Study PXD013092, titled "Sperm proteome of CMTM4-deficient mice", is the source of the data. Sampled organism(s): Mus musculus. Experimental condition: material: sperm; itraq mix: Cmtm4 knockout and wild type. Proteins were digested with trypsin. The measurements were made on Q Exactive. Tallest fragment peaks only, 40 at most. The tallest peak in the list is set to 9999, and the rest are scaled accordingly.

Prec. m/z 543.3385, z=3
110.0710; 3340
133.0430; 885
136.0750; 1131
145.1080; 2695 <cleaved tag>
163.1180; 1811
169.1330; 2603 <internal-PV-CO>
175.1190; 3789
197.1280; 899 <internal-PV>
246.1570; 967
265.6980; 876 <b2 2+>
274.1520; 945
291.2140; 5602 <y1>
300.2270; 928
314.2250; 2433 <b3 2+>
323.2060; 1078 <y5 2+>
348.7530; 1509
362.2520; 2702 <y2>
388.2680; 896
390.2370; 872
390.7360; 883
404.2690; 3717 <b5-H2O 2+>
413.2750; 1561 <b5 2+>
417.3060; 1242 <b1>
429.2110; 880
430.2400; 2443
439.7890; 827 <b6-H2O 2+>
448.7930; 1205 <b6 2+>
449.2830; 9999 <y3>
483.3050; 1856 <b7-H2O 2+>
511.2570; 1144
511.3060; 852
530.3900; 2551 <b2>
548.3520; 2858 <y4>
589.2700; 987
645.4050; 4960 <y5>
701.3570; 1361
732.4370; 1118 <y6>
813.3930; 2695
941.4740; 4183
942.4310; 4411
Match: [iTRAQ4plex]-K[iTRAQ4plex]LPPTASPVSAK[iTRAQ4plex] - confident
Theoretical neutral mass: 1627.0034 Da
Mass error: -6.0 ppm
Explained intensity: 58%
Protein's organism: Mus musculus
Precursor neutral mass: 1626.994 Da
Order taken from the database: P4-T5